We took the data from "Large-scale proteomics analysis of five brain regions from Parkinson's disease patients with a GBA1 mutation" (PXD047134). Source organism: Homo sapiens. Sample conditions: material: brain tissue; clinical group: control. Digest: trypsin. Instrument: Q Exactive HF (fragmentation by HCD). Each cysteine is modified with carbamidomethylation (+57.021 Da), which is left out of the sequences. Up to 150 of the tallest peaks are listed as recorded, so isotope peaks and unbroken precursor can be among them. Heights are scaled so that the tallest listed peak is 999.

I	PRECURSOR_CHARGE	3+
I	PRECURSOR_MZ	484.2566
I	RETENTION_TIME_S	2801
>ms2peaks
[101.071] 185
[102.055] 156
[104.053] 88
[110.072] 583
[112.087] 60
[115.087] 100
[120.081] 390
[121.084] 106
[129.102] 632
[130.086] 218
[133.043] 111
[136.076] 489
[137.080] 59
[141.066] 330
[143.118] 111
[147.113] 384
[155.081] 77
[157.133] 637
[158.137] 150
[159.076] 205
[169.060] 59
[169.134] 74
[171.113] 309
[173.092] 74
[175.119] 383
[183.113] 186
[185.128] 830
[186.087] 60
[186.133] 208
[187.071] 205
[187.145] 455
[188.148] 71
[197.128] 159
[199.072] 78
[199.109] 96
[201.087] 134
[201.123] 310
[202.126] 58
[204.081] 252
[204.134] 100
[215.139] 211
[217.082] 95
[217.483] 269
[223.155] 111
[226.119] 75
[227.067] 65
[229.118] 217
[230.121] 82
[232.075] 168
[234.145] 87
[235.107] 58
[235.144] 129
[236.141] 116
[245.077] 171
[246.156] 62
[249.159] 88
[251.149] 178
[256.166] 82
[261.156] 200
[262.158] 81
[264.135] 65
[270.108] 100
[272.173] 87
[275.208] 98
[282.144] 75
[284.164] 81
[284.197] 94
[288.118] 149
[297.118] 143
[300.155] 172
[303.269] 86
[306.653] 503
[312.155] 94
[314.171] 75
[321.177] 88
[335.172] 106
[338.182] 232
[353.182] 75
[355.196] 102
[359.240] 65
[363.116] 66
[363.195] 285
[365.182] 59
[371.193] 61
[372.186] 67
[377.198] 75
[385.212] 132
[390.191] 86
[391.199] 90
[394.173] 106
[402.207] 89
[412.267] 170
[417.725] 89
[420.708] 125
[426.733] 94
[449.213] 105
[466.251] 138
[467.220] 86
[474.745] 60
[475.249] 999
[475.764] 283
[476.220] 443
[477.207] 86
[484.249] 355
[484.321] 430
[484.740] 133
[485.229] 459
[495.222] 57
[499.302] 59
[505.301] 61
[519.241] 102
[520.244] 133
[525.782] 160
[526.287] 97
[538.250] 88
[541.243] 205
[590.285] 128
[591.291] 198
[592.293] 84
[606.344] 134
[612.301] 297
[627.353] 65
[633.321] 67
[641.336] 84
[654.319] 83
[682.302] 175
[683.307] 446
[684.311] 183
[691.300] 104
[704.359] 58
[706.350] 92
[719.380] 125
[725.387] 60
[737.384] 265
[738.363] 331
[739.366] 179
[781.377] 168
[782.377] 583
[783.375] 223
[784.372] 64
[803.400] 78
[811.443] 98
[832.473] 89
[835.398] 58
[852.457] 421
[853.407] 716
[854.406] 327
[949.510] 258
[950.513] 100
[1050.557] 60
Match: ADTLTPPEVDHKK
Estimated confidence: 0.99
Molecular formula: C63H103N17O22; Monoisotopic mass: 1449.7464 Da; Error: +1.1 ppm; Matched intensity: 16%; Backbone bonds with an ion: 8 of 12; From protein: Septin-4 (SEPTIN4, O43236); Location: 291-303; Taxon: Homo sapiens; Measured neutral mass: 1449.748 Da; Residues the ladder does not order: A1-D2, P7-D10
Peak labels:
* 102.055 = imm(E)
* 110.072 = imm(H)
* 129.102 = y1-H2O
* 130.086 = y1-NH3
* 147.113 = y1
* 159.076 = a2
* 169.060 = b2-H2O
* 187.071 = b2
* 270.108 = b3-H2O
* 275.208 = y2
* 288.118 = b3
* 412.267 = y3
* 417.725 = y7-H2O²⁺
* 426.733 = y7²⁺
* 466.251 = y8-H2O²⁺
* 525.782 = y9²⁺
* 526.287 = y9²⁺ 13C
* 852.457 = y7
* 949.510 = y8
* 950.513 = y8 13C
* 1050.557 = y9
Apparently also in the isolation window: IAVYEEGGK/2 at m/z 483.25, with b2 185.128, y2 204.134, y3 261.156, b3 284.197, y5 519.241, y6 682.302, y7 781.377